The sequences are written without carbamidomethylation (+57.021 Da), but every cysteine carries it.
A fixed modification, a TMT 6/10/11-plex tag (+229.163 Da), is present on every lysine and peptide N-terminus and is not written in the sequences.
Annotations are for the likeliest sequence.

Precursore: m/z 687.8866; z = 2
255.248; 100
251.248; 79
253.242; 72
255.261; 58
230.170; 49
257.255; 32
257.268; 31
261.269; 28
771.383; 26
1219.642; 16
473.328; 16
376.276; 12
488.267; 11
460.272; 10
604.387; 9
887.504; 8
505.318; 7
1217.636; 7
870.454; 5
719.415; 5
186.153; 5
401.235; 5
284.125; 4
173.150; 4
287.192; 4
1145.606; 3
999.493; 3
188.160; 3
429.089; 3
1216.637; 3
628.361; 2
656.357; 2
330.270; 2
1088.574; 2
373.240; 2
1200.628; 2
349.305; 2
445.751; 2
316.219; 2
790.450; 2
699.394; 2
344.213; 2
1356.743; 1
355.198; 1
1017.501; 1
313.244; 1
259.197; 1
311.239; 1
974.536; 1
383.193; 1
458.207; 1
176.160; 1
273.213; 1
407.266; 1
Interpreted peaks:
ion	m/z
y1	376.276
y2	505.318
y3	604.387
y4	719.415
y5	790.450
y6	887.504
y7	974.536
y9	1088.574
b1	287.192
b2	344.213
b3	401.235
b4	488.267
b6	656.357
b7	771.383
b8	870.454
b9	999.493
a1	259.197
a2	316.219
a3	373.240
a4	460.272
a6	628.361
tag ion	230.170
Suggested sequence: GGGSPADVEK
Confidence: confident
Mods: only the fixed ones
Molecular formula: C53[13C]8H101N13[15N]2O20
Precursor mass error: +2.2 ppm
Explained intensity: 26%
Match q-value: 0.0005
Neutral mass: 1373.759 Da
Order not fixed by the main ion series: none

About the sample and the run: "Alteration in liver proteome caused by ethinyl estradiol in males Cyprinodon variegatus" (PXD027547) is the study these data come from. The analysed material came from Cyprinodon variegatus. Experimental condition: run type: fraction series; material: liver; sex: male; TMT mix: 5 ethinyl estradiol 100 ng/L pools and 5 solvent control (DMSO) pools; time: 7 days exposure. The peptides result from digestion with trypsin. Mass spectrometer used: LTQ Orbitrap Elite.